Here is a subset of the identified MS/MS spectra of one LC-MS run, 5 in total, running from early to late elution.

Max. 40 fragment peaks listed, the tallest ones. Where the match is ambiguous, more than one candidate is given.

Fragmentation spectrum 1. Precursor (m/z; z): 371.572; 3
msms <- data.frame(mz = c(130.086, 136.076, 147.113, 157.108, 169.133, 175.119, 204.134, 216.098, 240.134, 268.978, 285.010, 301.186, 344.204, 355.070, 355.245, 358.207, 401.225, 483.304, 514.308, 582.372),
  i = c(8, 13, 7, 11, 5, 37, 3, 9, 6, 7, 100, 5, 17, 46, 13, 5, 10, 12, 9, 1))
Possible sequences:
- RVVQVLSRR, confident
Share of listed intensity explained: 29% | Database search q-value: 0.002
Labelled peaks: 157.108 = y1-H2O; 175.119 = y1; 355.245 = b3; 401.225 = y3-NH3; 483.304 = b4; 514.308 = y4-NH3; 582.372 = b5

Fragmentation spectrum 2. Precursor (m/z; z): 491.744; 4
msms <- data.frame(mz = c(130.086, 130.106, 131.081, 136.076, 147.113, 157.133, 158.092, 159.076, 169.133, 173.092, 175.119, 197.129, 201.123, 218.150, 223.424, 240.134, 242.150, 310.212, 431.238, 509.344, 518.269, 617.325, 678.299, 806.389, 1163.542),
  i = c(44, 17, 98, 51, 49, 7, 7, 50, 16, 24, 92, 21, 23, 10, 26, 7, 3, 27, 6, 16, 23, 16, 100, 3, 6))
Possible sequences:
- SAENATKVEDIKC[Carbamidomethyl]SAGQR, fairly confident
Share of listed intensity explained: 55% | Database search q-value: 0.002
Labelled peaks: 131.081 = a2; 158.092 = y1-NH3; 159.076 = b2; 173.092 = AT internal; 175.119 = y1; 431.238 = y4; 518.269 = y5; 678.299 = y6; 806.389 = y7; 1163.542 = y10

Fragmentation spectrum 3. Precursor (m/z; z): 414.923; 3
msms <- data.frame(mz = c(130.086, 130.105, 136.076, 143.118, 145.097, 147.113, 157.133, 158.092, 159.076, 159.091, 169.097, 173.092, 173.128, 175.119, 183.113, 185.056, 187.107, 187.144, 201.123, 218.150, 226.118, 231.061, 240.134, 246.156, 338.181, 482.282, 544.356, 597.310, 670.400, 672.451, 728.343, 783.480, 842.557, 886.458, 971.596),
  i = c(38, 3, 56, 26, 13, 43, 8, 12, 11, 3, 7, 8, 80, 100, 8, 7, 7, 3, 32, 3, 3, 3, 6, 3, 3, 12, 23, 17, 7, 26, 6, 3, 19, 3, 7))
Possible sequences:
- ATVEGLKQLKR, confident
Share of listed intensity explained: 34% | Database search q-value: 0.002
Labelled peaks: 145.097 = a2; 158.092 = y1-NH3; 173.092 = b2; 175.119 = y1; 544.356 = y4; 672.451 = y5; 842.557 = y7; 971.596 = y8

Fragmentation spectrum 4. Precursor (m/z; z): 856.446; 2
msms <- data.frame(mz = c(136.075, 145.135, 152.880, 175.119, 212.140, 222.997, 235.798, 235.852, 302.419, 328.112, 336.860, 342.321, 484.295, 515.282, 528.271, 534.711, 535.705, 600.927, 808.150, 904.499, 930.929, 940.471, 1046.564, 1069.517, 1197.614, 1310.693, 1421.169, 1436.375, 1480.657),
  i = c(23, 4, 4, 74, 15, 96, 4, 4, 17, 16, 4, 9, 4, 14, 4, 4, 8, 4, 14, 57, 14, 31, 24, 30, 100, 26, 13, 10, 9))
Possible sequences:
- DGTKIKEGLTETTYR, fairly confident
Share of listed intensity explained: 47% | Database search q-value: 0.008
Labelled peaks: 136.075 = imm Y; 175.119 = y1; 515.282 = b5; 940.471 = y8; 1069.517 = y9; 1197.614 = y10; 1310.693 = y11

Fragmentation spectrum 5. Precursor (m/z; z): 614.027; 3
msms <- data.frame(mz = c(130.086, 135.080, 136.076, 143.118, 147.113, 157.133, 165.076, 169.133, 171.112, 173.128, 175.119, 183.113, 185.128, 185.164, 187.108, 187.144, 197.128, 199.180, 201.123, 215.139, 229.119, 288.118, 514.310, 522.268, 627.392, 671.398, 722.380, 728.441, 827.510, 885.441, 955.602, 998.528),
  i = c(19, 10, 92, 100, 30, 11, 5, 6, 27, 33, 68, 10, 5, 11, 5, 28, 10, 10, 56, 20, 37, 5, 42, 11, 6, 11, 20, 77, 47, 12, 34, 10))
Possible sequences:
- GLNTLADTVKVTLGPKGR, fairly confident
Share of listed intensity explained: 68% | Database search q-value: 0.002
Labelled peaks: 143.118 = a2; 157.133 = LA-CO internal; 171.112 = b2; 173.128 = TV-CO internal; 175.119 = y1; 183.113 = TV-H2O internal; 185.128 = LA internal; 187.144 = TL-CO internal; 197.128 = TL-H2O internal; 201.123 = TV internal; 215.139 = TL internal; 288.118 = ADT internal; 514.310 = y5; 627.392 = y6; 671.398 = y13++; 728.441 = y7; 827.510 = y8; 955.602 = y9

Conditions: The proteins underwent trypsin digestion. The data come from Q Exactive.